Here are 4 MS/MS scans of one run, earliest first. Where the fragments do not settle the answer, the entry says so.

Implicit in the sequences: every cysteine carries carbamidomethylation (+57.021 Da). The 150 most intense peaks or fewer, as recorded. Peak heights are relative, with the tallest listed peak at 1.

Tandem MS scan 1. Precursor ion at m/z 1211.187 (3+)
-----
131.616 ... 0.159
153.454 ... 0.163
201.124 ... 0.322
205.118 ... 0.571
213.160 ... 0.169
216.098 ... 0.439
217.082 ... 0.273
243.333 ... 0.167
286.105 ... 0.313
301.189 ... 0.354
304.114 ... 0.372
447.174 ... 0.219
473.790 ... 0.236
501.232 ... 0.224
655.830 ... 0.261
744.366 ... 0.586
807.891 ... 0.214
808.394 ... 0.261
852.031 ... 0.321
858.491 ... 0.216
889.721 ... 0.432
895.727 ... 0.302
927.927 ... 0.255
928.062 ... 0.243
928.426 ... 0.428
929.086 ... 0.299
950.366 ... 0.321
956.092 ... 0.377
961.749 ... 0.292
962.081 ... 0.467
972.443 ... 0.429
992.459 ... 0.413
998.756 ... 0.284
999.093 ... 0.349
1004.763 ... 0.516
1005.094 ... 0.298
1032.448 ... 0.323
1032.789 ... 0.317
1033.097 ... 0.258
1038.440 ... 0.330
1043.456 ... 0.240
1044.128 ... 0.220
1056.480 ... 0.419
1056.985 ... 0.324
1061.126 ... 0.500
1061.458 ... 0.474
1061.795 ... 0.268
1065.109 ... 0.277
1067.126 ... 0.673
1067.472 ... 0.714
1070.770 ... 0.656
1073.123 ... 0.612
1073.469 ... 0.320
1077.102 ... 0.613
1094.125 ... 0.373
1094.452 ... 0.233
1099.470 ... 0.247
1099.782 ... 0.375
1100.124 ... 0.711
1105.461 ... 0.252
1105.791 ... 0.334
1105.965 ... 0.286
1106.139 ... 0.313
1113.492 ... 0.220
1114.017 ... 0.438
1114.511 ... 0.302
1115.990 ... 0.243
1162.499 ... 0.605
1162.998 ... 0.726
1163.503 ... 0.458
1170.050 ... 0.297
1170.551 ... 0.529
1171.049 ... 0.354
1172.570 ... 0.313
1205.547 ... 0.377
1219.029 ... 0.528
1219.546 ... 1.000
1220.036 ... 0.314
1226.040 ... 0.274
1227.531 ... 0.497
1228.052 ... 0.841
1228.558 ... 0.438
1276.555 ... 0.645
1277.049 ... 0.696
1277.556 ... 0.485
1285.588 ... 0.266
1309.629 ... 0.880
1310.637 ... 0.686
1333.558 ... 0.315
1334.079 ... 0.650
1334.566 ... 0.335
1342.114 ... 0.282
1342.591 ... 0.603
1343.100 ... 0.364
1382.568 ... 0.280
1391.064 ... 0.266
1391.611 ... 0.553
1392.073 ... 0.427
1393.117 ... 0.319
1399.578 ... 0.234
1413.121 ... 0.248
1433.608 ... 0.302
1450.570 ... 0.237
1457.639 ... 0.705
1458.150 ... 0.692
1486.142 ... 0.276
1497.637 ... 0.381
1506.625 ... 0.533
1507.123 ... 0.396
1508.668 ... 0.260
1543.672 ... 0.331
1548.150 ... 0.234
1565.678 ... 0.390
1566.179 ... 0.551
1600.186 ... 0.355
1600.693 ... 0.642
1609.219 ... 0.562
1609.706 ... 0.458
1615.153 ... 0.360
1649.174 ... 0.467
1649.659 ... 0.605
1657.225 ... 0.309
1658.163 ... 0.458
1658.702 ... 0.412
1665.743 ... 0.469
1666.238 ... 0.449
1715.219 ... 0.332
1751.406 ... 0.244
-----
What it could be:
- TGGIGDSRPPSFHPHAGGGS(ph)QENLDNDTETDSLVS | 90%
Bond coverage: 13 of 34; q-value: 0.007; Protein: Segment polarity protein dishevelled homolog DVL-3 (DVL3, Q92997)
Annotation: 205.118 (y2), 216.098 (b3), 501.232 (b6), 744.366 (b8), 1172.570 (b12), 1309.629 (b13), 807.891 (b16++), 1105.461 (b22++), 1162.499 (b23++), 1219.029 (b24++), 1276.555 (b25++), 1333.558 (b26++), 1391.064 (b27++), 1615.153 (y30-NH3++), 927.927 (b20-H3PO4++), 1032.448 (b21-NH3++), 1056.480 (b22-H3PO4++), 1113.492 (b23-H3PO4++), 1170.050 (b24-H3PO4++), 1342.114 (b27-H3PO4++), 1382.568 (b27-NH3++), 1497.637 (b29-NH3++), 1548.150 (b30-NH3++), 1649.174 (b32-NH3++), 286.105 (internal TDS-H2O), 304.114 (internal TDS), 447.174 (internal DTET), 808.394 (b16++ 13C), 928.426 (b20-H3PO4++ 13C), 1056.985 (b22-H3PO4++ 13C), 1105.965 (b22++ 13C), 1162.998 (b23++ 13C), 1163.503 (b23++ 13C2), 1170.551 (b24-H3PO4++ 13C), 1171.049 (b24-H3PO4++ 13C2), 1277.049 (b25++ 13C), 1277.556 (b25++ 13C2), 1310.637 (b13 13C)

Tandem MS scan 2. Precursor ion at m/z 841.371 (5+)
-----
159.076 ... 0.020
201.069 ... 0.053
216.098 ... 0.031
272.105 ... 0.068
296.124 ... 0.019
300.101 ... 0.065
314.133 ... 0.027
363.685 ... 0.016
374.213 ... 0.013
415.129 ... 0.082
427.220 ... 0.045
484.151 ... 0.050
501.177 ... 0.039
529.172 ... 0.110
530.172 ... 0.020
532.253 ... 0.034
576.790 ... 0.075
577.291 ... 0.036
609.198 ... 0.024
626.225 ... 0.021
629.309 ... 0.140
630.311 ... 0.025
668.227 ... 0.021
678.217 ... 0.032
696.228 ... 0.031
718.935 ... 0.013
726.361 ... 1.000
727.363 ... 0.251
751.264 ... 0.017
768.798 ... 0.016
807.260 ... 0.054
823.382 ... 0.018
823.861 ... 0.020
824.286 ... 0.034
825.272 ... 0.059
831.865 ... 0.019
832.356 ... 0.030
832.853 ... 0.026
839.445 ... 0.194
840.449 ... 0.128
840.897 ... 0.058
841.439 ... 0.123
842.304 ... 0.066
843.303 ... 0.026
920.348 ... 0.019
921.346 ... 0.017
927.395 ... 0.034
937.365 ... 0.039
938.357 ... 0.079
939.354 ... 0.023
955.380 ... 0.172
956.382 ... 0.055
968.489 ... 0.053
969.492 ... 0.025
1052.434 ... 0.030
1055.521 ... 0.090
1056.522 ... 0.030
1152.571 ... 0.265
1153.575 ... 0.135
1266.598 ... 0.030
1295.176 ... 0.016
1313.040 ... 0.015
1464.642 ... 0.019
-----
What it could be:
- CFNGRVVSWLVSAEGS(ph)HPDPAPFCADNPSELPPPMER | 20%
- CFNGRVVSWLVS(ph)AEGSHPDPAPFCADNPSELPPPMER | 20%
- CFNGRVVS(ph)WLVSAEGSHPDPAPFCADNPSELPPPMER | 20%
Annotation under the best match: 532.253 (y4), 629.309 (y5), 726.361 (y6), 363.685 (y6++), 839.445 (y7), 968.489 (y8), 1055.521 (y9), 1152.571 (y10), 576.790 (y10++), 159.076 (internal SA), 296.124 (internal PSE-H2O), 314.133 (internal PSE), 427.220 (internal PSEL), 577.291 (y10++ 13C), 630.311 (y5 13C), 727.363 (y6 13C), 840.449 (y7 13C), 969.492 (y8 13C), 1056.522 (y9 13C), 1153.575 (y10 13C)

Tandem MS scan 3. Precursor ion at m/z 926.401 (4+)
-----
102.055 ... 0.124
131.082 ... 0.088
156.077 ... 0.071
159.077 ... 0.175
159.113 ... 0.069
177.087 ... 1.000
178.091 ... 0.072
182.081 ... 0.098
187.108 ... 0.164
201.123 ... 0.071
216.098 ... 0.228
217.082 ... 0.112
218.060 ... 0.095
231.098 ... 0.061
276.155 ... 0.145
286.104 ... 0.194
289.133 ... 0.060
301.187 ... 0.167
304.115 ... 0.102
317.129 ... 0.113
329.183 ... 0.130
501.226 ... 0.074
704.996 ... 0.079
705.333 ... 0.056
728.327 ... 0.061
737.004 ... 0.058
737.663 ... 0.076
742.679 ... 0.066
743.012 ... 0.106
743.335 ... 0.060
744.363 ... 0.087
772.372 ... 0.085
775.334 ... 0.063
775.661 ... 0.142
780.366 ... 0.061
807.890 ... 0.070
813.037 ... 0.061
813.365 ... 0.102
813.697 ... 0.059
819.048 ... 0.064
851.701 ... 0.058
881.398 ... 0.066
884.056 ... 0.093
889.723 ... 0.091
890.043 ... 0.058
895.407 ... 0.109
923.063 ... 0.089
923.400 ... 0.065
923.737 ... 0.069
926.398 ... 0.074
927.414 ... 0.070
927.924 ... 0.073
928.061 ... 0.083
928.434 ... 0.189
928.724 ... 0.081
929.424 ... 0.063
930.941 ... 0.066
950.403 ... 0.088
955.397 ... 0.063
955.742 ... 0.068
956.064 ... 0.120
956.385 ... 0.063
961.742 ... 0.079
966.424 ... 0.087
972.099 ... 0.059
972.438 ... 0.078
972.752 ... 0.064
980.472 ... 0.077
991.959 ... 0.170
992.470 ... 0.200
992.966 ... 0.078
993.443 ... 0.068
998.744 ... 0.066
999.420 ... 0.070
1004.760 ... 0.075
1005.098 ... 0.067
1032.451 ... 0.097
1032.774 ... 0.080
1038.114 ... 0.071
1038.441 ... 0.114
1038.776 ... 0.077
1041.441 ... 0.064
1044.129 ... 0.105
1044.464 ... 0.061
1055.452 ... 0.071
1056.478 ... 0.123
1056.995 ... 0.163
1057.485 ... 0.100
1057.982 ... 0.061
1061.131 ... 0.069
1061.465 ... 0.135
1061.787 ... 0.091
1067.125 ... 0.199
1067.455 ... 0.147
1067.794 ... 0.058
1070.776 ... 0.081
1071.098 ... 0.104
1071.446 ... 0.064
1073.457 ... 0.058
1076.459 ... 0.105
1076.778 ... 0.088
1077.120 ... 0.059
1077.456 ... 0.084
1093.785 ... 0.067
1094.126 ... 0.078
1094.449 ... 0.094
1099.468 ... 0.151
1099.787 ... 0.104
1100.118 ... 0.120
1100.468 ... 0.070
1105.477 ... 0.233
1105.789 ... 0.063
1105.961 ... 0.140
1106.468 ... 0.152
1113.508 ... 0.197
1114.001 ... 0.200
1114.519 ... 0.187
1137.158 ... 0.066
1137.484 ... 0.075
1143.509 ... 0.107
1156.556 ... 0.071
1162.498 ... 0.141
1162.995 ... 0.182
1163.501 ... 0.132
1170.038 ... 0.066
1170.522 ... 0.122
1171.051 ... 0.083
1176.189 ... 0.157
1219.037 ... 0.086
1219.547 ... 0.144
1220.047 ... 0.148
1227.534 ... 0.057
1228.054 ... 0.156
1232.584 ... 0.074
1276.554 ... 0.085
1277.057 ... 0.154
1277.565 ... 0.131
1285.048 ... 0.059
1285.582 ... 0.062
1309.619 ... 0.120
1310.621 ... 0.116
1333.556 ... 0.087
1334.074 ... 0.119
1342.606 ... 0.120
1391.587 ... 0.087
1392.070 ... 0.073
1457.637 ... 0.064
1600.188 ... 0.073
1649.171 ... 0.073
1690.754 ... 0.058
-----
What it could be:
- TGGIGDSRPPSFHPHAGGGS(ph)QENLDNDTETDSLVSA | 99%
Bond coverage: 17 of 35; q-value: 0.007; Protein: Segment polarity protein dishevelled homolog DVL-3 (DVL3, Q92997)
Annotation: 177.087 (y2), 276.155 (y3), 159.077 (b2), 216.098 (b3), 329.183 (b4), 501.226 (b6), 744.363 (b8), 1309.619 (b13), 772.372 (b15++), 807.890 (b16++), 1105.477 (b22++), 1162.498 (b23++), 775.334 (b23+++), 1219.037 (b24++), 813.037 (b24+++), 1276.554 (b25++), 1333.556 (b26++), 1038.114 (b30+++), 1076.459 (b31+++), 1176.189 (b34+++), 1334.074 (y26-H3PO4++), 991.959 (b21-H3PO4++), 1032.451 (b21-NH3++), 1056.478 (b22-H3PO4++), 1113.508 (b23-H3PO4++), 1170.038 (b24-H3PO4++), 1649.171 (b32-NH3++), 131.082 (a2), 301.187 (a4), 286.104 (internal TDS-H2O), 304.115 (internal TDS), 102.055 (imm(E)), 178.091 (y2 13C), 775.661 (b23+++ 13C), 813.365 (b24+++ 13C), 813.697 (b24+++ 13C2), 1038.441 (b30+++ 13C), 1038.776 (b30+++ 13C2), 1114.001 (b23-H3PO4++ 13C), 1162.995 (b23++ 13C), 1163.501 (b23++ 13C2), 1219.547 (b24++ 13C), 1220.047 (b24++ 13C2), 1277.057 (b25++ 13C), 1277.565 (b25++ 13C2), 1310.621 (b13 13C)

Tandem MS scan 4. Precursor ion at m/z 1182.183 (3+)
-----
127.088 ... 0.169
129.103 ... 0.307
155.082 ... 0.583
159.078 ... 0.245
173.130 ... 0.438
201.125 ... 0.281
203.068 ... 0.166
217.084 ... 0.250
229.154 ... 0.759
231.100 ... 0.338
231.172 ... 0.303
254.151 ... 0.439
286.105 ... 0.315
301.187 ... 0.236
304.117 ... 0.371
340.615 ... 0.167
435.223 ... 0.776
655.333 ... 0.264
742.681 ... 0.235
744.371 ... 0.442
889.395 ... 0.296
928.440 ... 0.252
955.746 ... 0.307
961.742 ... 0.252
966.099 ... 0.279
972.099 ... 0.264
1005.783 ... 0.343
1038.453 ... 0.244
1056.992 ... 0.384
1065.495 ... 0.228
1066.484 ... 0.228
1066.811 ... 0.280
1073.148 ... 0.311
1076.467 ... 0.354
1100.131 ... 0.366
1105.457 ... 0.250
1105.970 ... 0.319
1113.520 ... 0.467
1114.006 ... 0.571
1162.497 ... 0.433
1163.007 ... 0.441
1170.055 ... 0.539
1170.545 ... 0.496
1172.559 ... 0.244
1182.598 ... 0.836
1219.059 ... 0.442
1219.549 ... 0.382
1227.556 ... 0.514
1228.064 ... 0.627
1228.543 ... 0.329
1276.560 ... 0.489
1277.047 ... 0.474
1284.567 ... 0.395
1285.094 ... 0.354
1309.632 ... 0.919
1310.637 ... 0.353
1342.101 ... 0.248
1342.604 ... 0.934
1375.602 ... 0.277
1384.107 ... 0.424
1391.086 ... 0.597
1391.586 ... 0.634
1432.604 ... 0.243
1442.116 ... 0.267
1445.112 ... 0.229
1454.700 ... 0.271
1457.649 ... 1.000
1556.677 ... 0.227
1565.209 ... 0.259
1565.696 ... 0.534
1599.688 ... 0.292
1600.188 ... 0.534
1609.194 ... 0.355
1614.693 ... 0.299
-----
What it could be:
- TGGIGDSRPPSFHPHAGGGS(ph)QENLDNDTETDSLV | 90%
Bond coverage: 11 of 33; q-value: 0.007; Protein: Segment polarity protein dishevelled homolog DVL-3 (DVL3, Q92997)
Annotation: 231.172 (y2), 159.078 (b2), 744.371 (b8), 1172.559 (b12), 1309.632 (b13), 655.333 (b13++), 1105.457 (b22++), 1162.497 (b23++), 1219.059 (b24++), 1276.560 (b25++), 1391.086 (b27++), 1556.677 (b30++), 1599.688 (y30-H2O++), 1113.520 (b23-H3PO4++), 1170.055 (b24-H3PO4++), 1227.556 (b25-H3PO4++), 1284.567 (b26-H3PO4++), 1342.101 (b27-H3PO4++), 1432.604 (b28-H2O++), 1565.209 (b31-H3PO4++), 286.105 (internal TDS-H2O), 304.117 (internal TDS), 1163.007 (b23++ 13C), 1228.064 (b25-H3PO4++ 13C), 1310.637 (b13 13C), 1391.586 (b27++ 13C), 1600.188 (y30-H2O++ 13C)

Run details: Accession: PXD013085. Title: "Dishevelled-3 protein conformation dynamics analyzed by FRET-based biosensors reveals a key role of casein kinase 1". The sample material stems from Homo sapiens. Sample conditions: strain: HEK293; material: immunoprecipitated FLAG-DVL3 gel band from cells; genotype: FLAG-DVL3 overexpression; extract: TiO2 phosphopeptide enrichment; method: nanoLC-MS/MS DDA HCD, 65 min gradient. The protein sample was treated with trypsin for digestion. The fragments were produced by HCD.